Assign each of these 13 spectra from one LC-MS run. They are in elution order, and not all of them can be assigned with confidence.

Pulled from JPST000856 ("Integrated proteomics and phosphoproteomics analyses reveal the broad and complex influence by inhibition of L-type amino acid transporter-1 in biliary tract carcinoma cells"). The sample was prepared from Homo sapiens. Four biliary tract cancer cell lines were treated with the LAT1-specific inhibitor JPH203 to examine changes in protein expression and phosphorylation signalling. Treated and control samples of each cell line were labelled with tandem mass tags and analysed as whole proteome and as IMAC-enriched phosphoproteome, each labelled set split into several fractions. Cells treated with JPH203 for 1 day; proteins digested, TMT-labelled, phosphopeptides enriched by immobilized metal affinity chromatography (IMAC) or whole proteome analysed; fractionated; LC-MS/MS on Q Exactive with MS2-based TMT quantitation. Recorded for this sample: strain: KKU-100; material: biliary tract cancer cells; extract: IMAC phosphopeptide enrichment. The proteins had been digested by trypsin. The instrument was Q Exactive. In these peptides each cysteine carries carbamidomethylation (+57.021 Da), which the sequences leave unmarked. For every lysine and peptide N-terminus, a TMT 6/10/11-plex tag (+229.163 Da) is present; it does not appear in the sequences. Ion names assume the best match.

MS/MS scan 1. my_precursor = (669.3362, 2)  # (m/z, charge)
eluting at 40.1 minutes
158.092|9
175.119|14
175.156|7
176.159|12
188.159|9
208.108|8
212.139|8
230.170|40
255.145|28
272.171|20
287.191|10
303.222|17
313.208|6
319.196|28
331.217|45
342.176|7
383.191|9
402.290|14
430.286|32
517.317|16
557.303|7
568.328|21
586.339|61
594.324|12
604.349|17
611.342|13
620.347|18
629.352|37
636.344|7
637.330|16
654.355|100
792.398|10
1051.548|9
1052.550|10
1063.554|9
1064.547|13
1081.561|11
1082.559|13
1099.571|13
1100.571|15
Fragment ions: 158.092 is y1-NH3, 175.119 is y1, 230.170 is whole tag, 255.145 is y2-NH3, 272.171 is y2, 303.222 is a1, 331.217 is b1, 342.176 is y3-NH3, 383.191 is PPTS internal, 402.290 is a2, 430.286 is b2, 517.317 is b3, 557.303 is y5, 586.339 is b4-H3PO4, 620.347 is prec-H3PO4(2+), 636.344 is y6-H2O, 637.330 is y6-NH3, 654.355 is y6
Top hit: TVSS[+79.9663]PPTSPR (0.98)
Monoisotopic mass: 1336.6591 Da | Precursor error: -0.9 ppm | Cleavages seen: 7 of 9

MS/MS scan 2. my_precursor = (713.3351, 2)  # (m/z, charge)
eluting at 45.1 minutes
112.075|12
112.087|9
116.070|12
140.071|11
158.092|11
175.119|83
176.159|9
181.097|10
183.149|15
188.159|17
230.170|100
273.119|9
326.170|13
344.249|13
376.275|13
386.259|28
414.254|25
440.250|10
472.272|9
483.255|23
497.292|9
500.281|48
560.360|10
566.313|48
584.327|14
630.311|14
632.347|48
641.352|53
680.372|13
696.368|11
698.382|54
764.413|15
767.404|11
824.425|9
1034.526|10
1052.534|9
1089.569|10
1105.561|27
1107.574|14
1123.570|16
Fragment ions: 112.087 is imm(R-NH3), 158.092 is y1-NH3, 175.119 is y1, 230.170 is whole tag, 273.119 is y2-NH3, 326.170 is PLD internal, 386.259 is a2, 414.254 is b2, 483.255 is y4-NH3, 497.292 is b3-CH4SO, 500.281 is y4, 630.311 is b4-H3PO4, 680.372 is y6-H2O, 698.382 is y6, 767.404 is y7-H3PO4
Top hit: PSM[+15.9949]S[+79.9663]PTPLDR (0.98)
Monoisotopic mass: 1424.6574 Da | Precursor error: -1.2 ppm | Cleavages seen: 4 of 9

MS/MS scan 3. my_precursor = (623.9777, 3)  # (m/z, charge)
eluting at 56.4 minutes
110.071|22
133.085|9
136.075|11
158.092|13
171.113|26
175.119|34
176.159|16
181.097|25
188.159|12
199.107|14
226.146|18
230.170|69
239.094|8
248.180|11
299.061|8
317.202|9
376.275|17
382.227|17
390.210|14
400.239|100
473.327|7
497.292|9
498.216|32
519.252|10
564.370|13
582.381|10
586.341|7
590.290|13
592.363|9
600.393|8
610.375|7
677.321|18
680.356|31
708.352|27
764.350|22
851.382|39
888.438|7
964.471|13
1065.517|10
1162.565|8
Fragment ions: 158.092 is y1-NH3, 171.113 is PT-CO internal, 175.119 is y1, 181.097 is PT-H2O internal, 199.107 is PT internal, 230.170 is whole tag, 317.202 is b1, 390.210 is y3, 400.239 is b2-H3PO4, 497.292 is b3-H3PO4, 498.216 is b2, 519.252 is y4, 590.290 is y5, 610.375 is b4-H3PO4, 677.321 is y6, 680.356 is a4, 708.352 is b4, 764.350 is y7, 851.382 is y8, 888.438 is b6-H2O, 964.471 is y9, 1065.517 is y10, 1162.565 is y11
Top hit: ST[+79.9663]PLPTISSSAENTR (0.98)
Monoisotopic mass: 1868.9084 Da | Precursor error: +1.5 ppm | Cleavages seen: 12 of 14 | Cleavage: one end was not made by the enzyme

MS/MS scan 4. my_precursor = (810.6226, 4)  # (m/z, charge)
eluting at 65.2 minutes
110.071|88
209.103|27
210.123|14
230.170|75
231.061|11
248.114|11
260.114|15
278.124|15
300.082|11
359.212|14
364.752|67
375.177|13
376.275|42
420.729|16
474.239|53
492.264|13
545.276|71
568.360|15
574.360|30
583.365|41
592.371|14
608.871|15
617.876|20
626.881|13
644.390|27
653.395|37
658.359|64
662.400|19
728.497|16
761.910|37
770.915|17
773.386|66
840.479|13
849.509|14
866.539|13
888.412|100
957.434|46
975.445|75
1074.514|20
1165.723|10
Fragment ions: 110.071 is imm(H), 209.103 is HA internal, 230.170 is whole tag, 231.061 is DD internal, 359.212 is b1, 364.752 is y4(2+), 376.275 is y1, 474.239 is b2, 545.276 is b3, 583.365 is y9-H3PO4(2+), 626.881 is y10-H3PO4(2+), 658.359 is b4, 662.400 is y11-H3PO4(2+), 728.497 is y4, 770.915 is y12-H2O(2+), 773.386 is b5, 888.412 is b6, 957.434 is b7-H2O, 975.445 is b7, 1074.514 is b8, 1165.723 is y9-H3PO4
Top hit: EDALDDSVSSS[+79.9663]S[+79.9663]VHASPLASS[+79.9663]PVRK (0.10); or EDALDDSVSS[+79.9663]SS[+79.9663]VHASPLASS[+79.9663]PVRK (0.10); or EDALDDSVSS[+79.9663]S[+79.9663]SVHASPLASS[+79.9663]PVRK (0.10); or EDALDDSVS[+79.9663]SSS[+79.9663]VHASPLASS[+79.9663]PVRK (0.05)

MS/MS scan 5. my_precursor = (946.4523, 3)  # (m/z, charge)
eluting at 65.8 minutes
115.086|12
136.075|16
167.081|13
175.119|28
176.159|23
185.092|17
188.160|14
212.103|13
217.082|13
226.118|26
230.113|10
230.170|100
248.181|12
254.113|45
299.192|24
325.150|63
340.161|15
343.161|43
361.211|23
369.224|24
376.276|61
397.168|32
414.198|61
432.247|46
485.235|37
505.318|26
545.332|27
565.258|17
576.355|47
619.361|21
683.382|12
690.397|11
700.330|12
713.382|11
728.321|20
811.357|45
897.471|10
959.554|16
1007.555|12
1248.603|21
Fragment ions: 136.075 is imm(Y), 230.170 is whole tag, 340.161 is PQN internal, 343.161 is NLD internal, 376.276 is y1, 397.168 is b1, 505.318 is y2, 565.258 is b3, 576.355 is y3, 700.330 is a4, 728.321 is b4, 811.357 is b5-H2O, 1007.555 is y8
Top hit: S[+79.9663]PAYTPQNLDSESESGSSIAEK isolated at M+2 (0.80); or S[+79.9663]PAYTPQN[+0.9840]LDSESESGSSIAEK isolated at M+1 (0.05)

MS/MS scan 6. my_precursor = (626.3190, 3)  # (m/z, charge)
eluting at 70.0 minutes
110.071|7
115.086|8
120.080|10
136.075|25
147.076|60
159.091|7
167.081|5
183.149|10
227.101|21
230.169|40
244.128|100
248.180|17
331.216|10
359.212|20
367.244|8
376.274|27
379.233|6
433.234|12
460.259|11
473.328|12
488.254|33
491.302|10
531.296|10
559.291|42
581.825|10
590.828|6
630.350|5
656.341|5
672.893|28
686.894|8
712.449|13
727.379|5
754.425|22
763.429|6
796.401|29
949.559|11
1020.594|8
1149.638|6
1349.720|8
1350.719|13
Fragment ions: 136.075 is imm(Y), 147.076 is y1, 227.101 is y2-NH3, 230.169 is whole tag, 244.128 is y2, 331.216 is a1, 359.212 is b1, 367.244 is PLR internal, 460.259 is a2, 488.254 is b2, 531.296 is a3, 559.291 is b3, 581.825 is b9-H3PO4(2+), 630.350 is b10-H3PO4(2+), 656.341 is b4, 686.894 is b11-H3PO4(2+), 727.379 is b5, 796.401 is b6-H3PO4
Top hit: EEAPAS[+79.9663]PLRPLYPQ (0.99)
Monoisotopic mass: 1875.9335 Da | Precursor error: +0.9 ppm | Cleavages seen: 7 of 13 | Cleavage: one end was not made by the enzyme

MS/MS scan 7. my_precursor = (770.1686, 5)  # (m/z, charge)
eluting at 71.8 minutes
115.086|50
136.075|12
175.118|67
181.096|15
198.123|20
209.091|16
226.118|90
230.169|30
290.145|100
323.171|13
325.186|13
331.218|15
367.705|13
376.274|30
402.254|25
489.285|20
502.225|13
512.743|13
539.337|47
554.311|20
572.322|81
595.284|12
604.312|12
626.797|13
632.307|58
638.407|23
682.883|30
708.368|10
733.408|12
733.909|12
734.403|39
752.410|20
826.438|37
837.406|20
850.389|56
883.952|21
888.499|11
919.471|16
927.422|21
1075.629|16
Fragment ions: 175.118 is y1, 198.123 is PQ-CO internal, 226.118 is PQ internal, 230.169 is whole tag, 290.145 is y2, 323.171 is PPQ internal, 325.186 is PQV internal, 331.218 is b1, 402.254 is b2, 489.285 is b3, 502.225 is y4, 572.322 is b4-H3PO4, 682.883 is y12(2+), 733.408 is y13(2+), 733.909 is y13(2+) isotope, 826.438 is y15(2+), 850.389 is b6-H3PO4, 883.952 is y16(2+), 919.471 is y17(2+)
Top hit: TAST[+79.9663]PT[+79.9663]PPQTGGGLEPQAN[+0.9840]GETPQVAVIVRPDDR (0.90)
Monoisotopic mass: 3845.8077 Da | Precursor error: -0.3 ppm | Cleavages seen: 11 of 33

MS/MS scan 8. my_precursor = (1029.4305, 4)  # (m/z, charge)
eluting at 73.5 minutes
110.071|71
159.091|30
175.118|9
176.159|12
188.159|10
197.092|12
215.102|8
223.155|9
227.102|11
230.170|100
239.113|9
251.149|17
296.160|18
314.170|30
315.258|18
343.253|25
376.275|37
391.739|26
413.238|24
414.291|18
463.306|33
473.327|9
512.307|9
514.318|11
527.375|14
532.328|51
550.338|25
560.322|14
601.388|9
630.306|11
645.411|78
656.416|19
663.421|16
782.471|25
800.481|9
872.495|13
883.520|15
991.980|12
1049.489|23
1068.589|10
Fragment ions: 110.071 is imm(H), 159.091 is imm(W), 223.155 is y2-H2O(2+), 227.102 is PE internal, 230.170 is whole tag, 239.113 is TH internal, 251.149 is HL internal, 296.160 is ALE-H2O internal, 314.170 is ALE internal, 315.258 is a1, 343.253 is b1, 376.275 is y1, 391.739 is y5-H3PO4(2+), 414.291 is b2, 463.306 is y2, 527.375 is b3, 532.328 is y3-H3PO4, 630.306 is y3, 645.411 is y4-H3PO4, 656.416 is b4, 782.471 is y5-H3PO4, 872.495 is b6, 883.520 is y6-H3PO4, 1068.589 is b8-NH3
Top hit: IALESEGRPEEQM[+15.9949]ES[+79.9663]DNCSGGDDDWTHLS[+79.9663]SK isolated at M+1 (0.45); or IALESEGRPEEQM[+15.9949]ESDNCS[+79.9663]GGDDDWTHLS[+79.9663]SK isolated at M+1 (0.35); or IALES[+79.9663]EGRPEEQM[+15.9949]ESDNCSGGDDDWTHLS[+79.9663]SK isolated at M+1 (0.05)

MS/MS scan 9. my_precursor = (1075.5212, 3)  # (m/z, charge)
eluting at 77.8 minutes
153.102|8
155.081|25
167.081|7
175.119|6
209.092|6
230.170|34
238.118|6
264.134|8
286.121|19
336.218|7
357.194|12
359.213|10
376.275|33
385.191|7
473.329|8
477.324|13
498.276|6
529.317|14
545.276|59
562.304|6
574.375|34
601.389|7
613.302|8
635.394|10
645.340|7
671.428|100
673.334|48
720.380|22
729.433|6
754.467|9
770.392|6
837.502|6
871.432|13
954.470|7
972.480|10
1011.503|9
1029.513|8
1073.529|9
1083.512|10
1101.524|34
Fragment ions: 155.081 is PG internal, 230.170 is whole tag, 286.121 is PGM internal, 336.218 is y4(2+), 359.213 is b1, 376.275 is y1, 385.191 is PGMV internal, 477.324 is y2, 498.276 is PGMVL internal, 545.276 is b3, 574.375 is y3, 613.302 is PGMVLD internal, 645.340 is a4, 671.428 is y4, 673.334 is b4, 754.467 is y5-H3PO4, 770.392 is b5, 871.432 is b6, 954.470 is b7-H2O, 972.480 is b7, 1073.529 is a8, 1083.512 is b8-H2O, 1101.524 is b8
Top hit: EADQPTTEPGMVLDSVEAGDTT[+79.9663]PPTK (0.80)

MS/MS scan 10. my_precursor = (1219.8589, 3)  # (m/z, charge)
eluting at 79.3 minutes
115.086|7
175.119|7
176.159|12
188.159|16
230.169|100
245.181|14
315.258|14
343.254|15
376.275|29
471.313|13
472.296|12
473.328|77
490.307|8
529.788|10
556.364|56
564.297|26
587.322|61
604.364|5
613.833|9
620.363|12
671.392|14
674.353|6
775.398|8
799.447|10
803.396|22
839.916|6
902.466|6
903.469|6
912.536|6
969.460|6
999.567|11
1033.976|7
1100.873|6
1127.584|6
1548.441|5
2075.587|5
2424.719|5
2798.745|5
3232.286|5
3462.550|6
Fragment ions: 230.169 is whole tag, 315.258 is a1, 343.254 is b1, 376.275 is y1, 472.296 is b2, 473.328 is y2, 529.788 is b7(2+), 556.364 is y3-CH4SO, 564.297 is b8-H3PO4(2+), 587.322 is b3, 613.833 is b9-H3PO4(2+), 620.363 is y3, 671.392 is y4-CH4SO, 674.353 is b4, 775.398 is a5, 799.447 is y5-CH4SO, 803.396 is b5, 902.466 is b6, 903.469 is b6 isotope, 912.536 is y6-CH4SO, 1127.584 is b8-H3PO4
Top hit: LEDSEVRS[+79.9663]VASNQSEMEFS[+79.9663]S[+79.9663]LQDM[+15.9949]PK (0.20); or LEDSEVRS[+79.9663]VASNQS[+79.9663]EMEFSS[+79.9663]LQDM[+15.9949]PK (0.20); or LEDSEVRS[+79.9663]VAS[+79.9663]NQSEMEFSS[+79.9663]LQDM[+15.9949]PK (0.20); or LEDSEVRS[+79.9663]VASNQS[+79.9663]EMEFS[+79.9663]SLQDM[+15.9949]PK (0.15)

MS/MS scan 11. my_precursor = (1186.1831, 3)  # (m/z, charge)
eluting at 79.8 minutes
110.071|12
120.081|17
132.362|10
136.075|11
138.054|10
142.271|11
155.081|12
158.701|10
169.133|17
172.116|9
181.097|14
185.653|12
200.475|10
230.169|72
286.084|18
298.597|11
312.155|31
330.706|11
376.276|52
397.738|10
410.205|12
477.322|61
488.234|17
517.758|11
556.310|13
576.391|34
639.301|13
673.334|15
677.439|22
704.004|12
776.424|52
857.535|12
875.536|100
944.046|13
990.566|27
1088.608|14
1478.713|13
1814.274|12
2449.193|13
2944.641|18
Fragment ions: 120.081 is imm(F), 230.169 is whole tag, 312.155 is DPV internal, 330.706 is y4-NH3(2+), 376.276 is y1, 477.322 is y2, 517.758 is b6(2+), 576.391 is y3, 673.334 is b9-H3PO4(2+), 677.439 is y4, 776.424 is b4, 857.535 is y6-H2O, 875.536 is y6, 990.566 is y7
Top hit: RQFDEES[+79.9663]LESFS[+79.9663]S[+79.9663]M[+15.9949]PDPVDPTTVTK (0.40); or RQFDEES[+79.9663]LES[+79.9663]FS[+79.9663]SM[+15.9949]PDPVDPTTVTK (0.25); or RQFDEES[+79.9663]LES[+79.9663]FSS[+79.9663]M[+15.9949]PDPVDPTTVTK (0.20)

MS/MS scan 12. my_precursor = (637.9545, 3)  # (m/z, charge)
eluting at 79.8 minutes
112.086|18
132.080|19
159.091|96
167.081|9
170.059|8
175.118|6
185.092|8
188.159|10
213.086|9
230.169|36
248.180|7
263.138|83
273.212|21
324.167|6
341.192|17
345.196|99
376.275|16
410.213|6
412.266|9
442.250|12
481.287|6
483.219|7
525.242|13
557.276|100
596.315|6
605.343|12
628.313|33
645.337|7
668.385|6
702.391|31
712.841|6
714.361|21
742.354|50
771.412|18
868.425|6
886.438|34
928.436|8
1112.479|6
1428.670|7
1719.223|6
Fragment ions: 112.086 is imm(R-NH3), 159.091 is imm(W), 167.081 is PS-H2O internal, 185.092 is PS internal, 213.086 is PD internal, 230.169 is whole tag, 263.138 is y2, 341.192 is PSR internal, 345.196 is b1, 442.250 is b2, 557.276 is b3, 605.343 is y5, 628.313 is b4, 702.391 is y6, 714.361 is a5, 742.354 is b5, 771.412 is y7-H3PO4, 886.438 is y8-H3PO4, 928.436 is b6, 1112.479 is b8-H3PO4
Top hit: DPDANWDS[+79.9663]PSRVPF (0.99)
Monoisotopic mass: 1910.8403 Da | Precursor error: +0.7 ppm | Cleavages seen: 9 of 13 | Cleavage: one end was not made by the enzyme

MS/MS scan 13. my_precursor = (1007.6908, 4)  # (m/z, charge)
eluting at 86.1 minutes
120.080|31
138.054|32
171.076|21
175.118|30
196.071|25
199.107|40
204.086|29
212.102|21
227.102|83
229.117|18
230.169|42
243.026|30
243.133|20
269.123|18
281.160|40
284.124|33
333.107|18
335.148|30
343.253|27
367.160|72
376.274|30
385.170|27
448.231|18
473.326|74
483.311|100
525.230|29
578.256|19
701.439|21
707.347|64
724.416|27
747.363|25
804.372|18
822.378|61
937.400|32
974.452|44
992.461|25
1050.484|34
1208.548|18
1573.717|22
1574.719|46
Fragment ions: 175.118 is y1, 212.102 is PGG internal, 230.169 is whole tag, 269.123 is PGGG internal, 284.124 is PEG internal, 335.148 is y2, 343.253 is b1, 385.170 is PEGT internal, 448.231 is y3, 483.311 is b3-H3PO4, 707.347 is y6, 724.416 is b6-H3PO4, 747.363 is b5-H2O, 822.378 is y7, 937.400 is y8, 992.461 is b8-H3PO4, 1050.484 is y9, 1208.548 is y11, 1573.717 is y16
Top hit: LAS[+79.9663]PSGS[+79.9663]TSS[+79.9663]GLEVVAPEGTSAPGGGPGTLDDSATICR (0.20); or LAS[+79.9663]PSGS[+79.9663]TSSGLEVVAPEGTS[+79.9663]APGGGPGTLDDSATICR (0.15); or LAS[+79.9663]PSGS[+79.9663]TS[+79.9663]SGLEVVAPEGTSAPGGGPGTLDDSATICR (0.15); or LAS[+79.9663]PS[+79.9663]GSTSS[+79.9663]GLEVVAPEGTSAPGGGPGTLDDSATICR (0.10)